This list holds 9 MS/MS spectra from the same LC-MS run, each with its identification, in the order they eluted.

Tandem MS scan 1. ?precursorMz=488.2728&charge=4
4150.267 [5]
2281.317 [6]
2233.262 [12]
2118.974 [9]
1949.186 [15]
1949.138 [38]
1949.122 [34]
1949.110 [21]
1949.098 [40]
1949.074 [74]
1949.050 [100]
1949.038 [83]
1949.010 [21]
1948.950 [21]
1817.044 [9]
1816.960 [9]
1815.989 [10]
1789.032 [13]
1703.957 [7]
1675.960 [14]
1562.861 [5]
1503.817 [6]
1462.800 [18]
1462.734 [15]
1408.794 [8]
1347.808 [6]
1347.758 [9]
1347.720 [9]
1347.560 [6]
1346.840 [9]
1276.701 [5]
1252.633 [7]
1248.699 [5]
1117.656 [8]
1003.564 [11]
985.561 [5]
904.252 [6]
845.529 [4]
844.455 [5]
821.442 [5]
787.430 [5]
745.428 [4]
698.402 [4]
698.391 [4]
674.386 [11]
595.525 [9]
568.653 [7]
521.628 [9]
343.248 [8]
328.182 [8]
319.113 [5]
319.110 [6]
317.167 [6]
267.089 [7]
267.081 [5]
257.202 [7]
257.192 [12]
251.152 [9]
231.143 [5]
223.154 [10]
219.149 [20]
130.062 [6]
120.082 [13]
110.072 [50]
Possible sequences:
  HLLRYRNWHARSLLD - 0.90
Order taken from the database: H1-L2, L3-H9, S12-L13
Peak assignments:
674.386 y6
251.152 b2
1276.701 b9
1347.720 b10
1503.817 b11
1703.957 b13
568.653 b13+++
1817.044 b14
787.430 b12-NH3++
223.154 a2
1248.699 a9
1675.960 a13
1789.032 a14
110.072 H immonium

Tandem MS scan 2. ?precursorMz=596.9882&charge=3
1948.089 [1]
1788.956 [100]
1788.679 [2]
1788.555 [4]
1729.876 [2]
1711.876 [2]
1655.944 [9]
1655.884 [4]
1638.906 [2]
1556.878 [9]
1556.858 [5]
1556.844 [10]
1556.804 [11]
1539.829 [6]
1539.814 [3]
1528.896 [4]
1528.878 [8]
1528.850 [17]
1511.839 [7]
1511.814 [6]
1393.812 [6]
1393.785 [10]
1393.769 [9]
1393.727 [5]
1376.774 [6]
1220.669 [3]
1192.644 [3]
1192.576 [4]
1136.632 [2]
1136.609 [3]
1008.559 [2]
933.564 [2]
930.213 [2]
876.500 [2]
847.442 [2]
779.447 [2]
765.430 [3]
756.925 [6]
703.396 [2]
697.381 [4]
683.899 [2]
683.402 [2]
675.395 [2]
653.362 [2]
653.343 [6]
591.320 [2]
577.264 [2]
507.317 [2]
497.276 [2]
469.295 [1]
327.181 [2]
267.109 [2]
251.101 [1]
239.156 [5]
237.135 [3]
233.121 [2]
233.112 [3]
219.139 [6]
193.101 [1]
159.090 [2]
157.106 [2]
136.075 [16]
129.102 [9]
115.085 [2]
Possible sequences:
  RPGRGEPRFIAVGYVD - 0.90
Order taken from the database: R1-E6, P7-G13
Peak assignments:
233.112 y2
1136.609 y10
653.343 b6
327.181 b6++
1393.785 b13
697.381 b13++
1556.844 b14
1655.884 b15
237.135 b2-NH3
1220.669 b11-NH3
1376.774 b13-NH3
1539.814 b14-NH3
1638.906 b15-NH3
1528.850 a14
591.320 prec-NH3+++
1788.956 prec
136.075 Y immonium

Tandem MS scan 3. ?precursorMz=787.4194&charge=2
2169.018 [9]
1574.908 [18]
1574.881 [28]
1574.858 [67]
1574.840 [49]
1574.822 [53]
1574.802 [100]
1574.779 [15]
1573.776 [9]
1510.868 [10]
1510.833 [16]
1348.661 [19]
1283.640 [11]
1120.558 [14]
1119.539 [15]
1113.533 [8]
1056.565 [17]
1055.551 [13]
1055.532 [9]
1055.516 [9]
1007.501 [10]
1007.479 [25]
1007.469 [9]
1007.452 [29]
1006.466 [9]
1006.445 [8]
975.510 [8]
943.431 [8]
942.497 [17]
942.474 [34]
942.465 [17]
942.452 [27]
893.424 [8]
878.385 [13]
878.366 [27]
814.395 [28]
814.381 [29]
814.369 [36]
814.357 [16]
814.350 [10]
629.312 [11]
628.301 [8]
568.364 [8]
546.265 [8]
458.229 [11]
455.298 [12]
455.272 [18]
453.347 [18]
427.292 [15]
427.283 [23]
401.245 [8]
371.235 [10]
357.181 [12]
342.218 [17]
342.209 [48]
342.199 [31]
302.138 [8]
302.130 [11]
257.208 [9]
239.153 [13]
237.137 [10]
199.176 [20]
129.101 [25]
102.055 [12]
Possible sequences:
  ILDIIKGEM[+15.9949]SRPGE - 0.90
Order taken from the database: I1-D3, G7-S10, P12-E14
Peak assignments:
302.138 y3
458.229 y4
878.366 y8
1006.466 y9
1119.539 y10
342.199 b3
455.298 b4
568.364 b5
628.301 y6-CH4SO
814.369 y8-CH4SO
942.465 y9-CH4SO
1055.551 y10-CH4SO
1283.640 y12-CH4SO
199.176 a2
427.292 a4
102.055 E immonium
1007.469 y9 isotope
1120.558 y10 isotope

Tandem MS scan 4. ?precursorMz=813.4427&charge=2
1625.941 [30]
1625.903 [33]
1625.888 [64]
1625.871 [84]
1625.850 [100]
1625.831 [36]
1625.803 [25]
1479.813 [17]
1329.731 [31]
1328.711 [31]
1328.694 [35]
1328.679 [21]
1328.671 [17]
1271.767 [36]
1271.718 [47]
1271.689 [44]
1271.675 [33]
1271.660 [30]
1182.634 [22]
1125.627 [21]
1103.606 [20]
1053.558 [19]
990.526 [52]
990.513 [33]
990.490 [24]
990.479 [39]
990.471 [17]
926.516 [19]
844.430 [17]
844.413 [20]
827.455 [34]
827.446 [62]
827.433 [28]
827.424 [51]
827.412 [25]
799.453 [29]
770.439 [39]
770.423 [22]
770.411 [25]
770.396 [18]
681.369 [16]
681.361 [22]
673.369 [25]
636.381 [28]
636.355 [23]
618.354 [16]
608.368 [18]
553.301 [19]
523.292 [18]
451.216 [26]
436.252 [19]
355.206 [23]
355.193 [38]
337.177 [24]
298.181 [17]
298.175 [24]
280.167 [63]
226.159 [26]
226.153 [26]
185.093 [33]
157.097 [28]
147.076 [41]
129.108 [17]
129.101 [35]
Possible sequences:
  SPLGPALYGPKAAQGAQ - 0.99
Order taken from the database: S1-P2, P5-A6, K11-A16
Peak assignments:
147.076 y1
673.369 y7
770.411 y8
827.433 y9
990.490 y10
1103.606 y11
1271.675 y13
636.355 y13++
1328.694 y14
185.093 b2
298.175 b3
355.193 b4
523.292 b6
636.381 b7
799.453 b8
1479.813 b16
280.167 b3-H2O
337.177 b4-H2O
618.354 b7-H2O
157.097 a2
1625.871 prec
436.252 internal PLGPA

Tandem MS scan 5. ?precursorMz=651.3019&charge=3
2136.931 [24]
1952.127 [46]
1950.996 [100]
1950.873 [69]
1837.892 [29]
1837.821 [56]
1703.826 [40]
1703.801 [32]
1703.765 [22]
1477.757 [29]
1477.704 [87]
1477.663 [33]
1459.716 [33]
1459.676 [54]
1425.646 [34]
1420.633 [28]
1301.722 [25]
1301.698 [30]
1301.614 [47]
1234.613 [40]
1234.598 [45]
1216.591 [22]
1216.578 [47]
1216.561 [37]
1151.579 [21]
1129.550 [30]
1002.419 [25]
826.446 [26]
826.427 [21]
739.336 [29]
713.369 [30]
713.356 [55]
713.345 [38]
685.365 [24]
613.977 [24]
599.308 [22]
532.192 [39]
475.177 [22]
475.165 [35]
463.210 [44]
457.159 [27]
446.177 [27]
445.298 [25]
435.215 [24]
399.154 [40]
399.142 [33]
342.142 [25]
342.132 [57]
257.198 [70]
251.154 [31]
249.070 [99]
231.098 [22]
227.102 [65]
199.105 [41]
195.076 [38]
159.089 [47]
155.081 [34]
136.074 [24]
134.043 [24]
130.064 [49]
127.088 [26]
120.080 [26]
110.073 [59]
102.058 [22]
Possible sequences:
  NPNHIHIYSASWGPEDD - 0.90
Order taken from the database: P2-H4, I5-H6, Y8-S11, P14-E15
Peak assignments:
134.043 y1
249.070 y2
475.165 y4
532.192 y5
1837.821 y16
463.210 b4
713.345 b6
826.427 b7
1234.598 b11
1420.633 b12
1477.704 b13
739.336 b13++
1703.801 b15
457.159 y4-H2O
195.076 b2-NH3
446.177 b4-NH3
1129.550 b10-H2O
1216.591 b11-H2O
1459.676 b13-H2O
435.215 a4
342.132 internal PED
399.154 internal GPED
599.308 internal PNHIH
110.073 H immonium
136.074 Y immonium
159.089 W immonium

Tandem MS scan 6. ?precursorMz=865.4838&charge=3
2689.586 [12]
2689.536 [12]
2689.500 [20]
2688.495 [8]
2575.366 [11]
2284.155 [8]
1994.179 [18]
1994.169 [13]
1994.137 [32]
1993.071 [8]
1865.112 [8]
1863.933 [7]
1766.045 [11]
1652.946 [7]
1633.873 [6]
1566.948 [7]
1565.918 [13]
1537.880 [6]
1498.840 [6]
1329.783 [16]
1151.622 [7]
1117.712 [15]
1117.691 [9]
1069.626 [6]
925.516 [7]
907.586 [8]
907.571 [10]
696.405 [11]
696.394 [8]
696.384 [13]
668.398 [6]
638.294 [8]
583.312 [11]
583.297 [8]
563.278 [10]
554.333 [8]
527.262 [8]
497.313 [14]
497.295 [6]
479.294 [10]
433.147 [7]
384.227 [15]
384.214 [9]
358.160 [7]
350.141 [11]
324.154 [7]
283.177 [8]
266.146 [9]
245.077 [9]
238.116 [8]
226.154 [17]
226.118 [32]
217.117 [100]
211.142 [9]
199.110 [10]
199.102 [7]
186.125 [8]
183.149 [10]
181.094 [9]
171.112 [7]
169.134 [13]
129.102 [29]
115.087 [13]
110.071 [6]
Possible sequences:
  PTGKIGPKKPLPDHVSIVEPKDEI - 0.99
Order taken from the database: P1-T2, G3-K4, P7-K9, P10-L11, P12-D13, H14-V15, P20-I24
Peak assignments:
199.110 b2
384.227 b4
497.313 b5
554.333 b6
907.571 b9
1117.712 b11
1329.783 b13
1565.918 b15
1652.946 b16
1766.045 b17
1865.112 b18
1994.137 b19
358.160 y3-H2O
583.312 y5-H2O
925.516 y8-NH3
181.094 b2-H2O
238.116 b3-H2O
479.294 b5-H2O
171.112 a2
283.177 internal GPK
110.071 H immonium

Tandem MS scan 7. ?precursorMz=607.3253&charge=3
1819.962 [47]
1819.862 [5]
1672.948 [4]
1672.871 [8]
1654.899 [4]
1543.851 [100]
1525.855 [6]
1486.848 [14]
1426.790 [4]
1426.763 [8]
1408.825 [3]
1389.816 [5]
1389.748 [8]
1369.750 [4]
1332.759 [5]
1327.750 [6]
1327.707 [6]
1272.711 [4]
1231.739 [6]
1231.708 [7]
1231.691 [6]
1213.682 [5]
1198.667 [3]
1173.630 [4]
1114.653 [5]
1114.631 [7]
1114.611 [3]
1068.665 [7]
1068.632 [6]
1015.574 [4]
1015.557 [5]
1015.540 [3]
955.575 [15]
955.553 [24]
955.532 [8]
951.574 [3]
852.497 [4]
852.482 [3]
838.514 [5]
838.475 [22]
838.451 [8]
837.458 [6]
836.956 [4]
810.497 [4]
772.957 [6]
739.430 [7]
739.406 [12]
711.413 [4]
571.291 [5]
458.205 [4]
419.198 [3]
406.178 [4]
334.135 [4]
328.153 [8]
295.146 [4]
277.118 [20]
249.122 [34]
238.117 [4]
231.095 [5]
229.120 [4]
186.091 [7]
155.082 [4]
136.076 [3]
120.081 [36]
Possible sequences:
  FEGPGTYIPRKEVEVV - 0.99
Order taken from the database: P9-V16
Peak assignments:
955.553 y8
1068.632 y9
1231.708 y10
1332.759 y11
1389.748 y12
1486.848 y13
1543.851 y14
1672.871 y15
836.956 y15++
277.118 b2
334.135 b3
1213.682 y10-H2O
1525.855 y14-H2O
1654.899 y15-H2O
249.122 a2
1819.962 prec
155.082 internal GP
229.120 internal EV
419.198 internal PGTY
739.406 internal PRKEVE
120.081 F immonium
136.076 Y immonium
837.458 y15++ isotope

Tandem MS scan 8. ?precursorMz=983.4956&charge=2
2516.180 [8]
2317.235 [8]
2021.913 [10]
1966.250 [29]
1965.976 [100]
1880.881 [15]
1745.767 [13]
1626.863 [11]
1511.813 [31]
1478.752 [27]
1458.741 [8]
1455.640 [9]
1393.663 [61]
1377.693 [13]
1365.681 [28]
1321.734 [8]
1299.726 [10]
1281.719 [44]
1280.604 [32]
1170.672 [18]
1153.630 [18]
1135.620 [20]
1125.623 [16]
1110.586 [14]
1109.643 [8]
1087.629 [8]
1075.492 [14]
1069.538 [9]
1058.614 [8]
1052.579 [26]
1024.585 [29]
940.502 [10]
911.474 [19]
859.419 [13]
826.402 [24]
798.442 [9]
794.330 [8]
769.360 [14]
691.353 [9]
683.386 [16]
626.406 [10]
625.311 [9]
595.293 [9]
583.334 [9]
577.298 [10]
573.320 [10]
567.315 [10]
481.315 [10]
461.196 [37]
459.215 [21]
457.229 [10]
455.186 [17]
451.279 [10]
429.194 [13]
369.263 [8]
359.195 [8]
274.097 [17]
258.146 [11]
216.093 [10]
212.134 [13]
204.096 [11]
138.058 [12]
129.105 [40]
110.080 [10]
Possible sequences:
  [-17.0265]-QEVDPEGDRTIGILTKPD - 0.90
Order taken from the database: Q1-V3, P5-G12, L14-T15, K16-D18
Peak assignments:
359.195 y3
573.320 y5
1511.813 y14
1626.863 y15
455.186 b4
1280.604 b12
1393.663 b13
940.502 y9-NH3
859.419 b16-H2O++
1365.681 a13
1965.976 prec

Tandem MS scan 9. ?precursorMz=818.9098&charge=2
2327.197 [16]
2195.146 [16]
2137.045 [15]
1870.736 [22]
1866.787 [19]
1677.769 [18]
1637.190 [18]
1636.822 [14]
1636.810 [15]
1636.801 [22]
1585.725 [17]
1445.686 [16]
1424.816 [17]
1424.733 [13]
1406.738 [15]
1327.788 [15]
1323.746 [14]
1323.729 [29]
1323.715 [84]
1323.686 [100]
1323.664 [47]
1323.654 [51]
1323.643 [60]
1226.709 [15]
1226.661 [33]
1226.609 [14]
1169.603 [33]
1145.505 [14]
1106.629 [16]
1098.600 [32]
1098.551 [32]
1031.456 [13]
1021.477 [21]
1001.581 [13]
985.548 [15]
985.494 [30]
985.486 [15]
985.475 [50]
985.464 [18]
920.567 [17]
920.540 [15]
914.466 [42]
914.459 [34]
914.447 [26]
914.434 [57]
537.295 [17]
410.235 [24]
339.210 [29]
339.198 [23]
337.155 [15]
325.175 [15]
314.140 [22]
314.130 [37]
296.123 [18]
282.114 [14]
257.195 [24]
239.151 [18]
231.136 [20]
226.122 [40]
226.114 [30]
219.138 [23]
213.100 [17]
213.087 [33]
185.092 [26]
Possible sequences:
  DPTPGALAPRDGLWNG - 0.90
Order taken from the database: D1-P2, P9-G16
Peak assignments:
914.447 y8
985.486 y9
1098.551 y10
1169.603 y11
1226.609 y12
1323.686 y13
1424.733 y14
213.087 b2
314.130 b3
1406.738 y14-H2O
296.123 b3-H2O
185.092 a2
1636.810 prec
226.122 internal PGA
339.198 internal PGAL
410.235 internal PGALA
537.295 internal PTPGAL

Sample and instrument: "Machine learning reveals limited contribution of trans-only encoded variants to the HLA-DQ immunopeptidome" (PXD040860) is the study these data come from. This sample is of Homo sapiens origin. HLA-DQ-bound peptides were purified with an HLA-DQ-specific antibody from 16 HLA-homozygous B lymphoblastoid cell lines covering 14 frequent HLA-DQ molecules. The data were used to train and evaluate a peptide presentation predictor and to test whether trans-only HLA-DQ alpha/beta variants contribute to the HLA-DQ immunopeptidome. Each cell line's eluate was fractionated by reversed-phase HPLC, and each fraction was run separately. Conditions of this sample: run type: fraction series; strain: IHW09100; material: HLA-homozygous B lymphoblastoid cells; medium: RPMI with 15% fetal bovine serum and sodium pyruvate; extract: HLA-DQ-bound peptides (SPVL3 antibody affinity eluate); fraction: RP-HPLC fraction 21. No protease was used to prepare these peptides. Tandem mass spectra were obtained on TripleTOF 5600.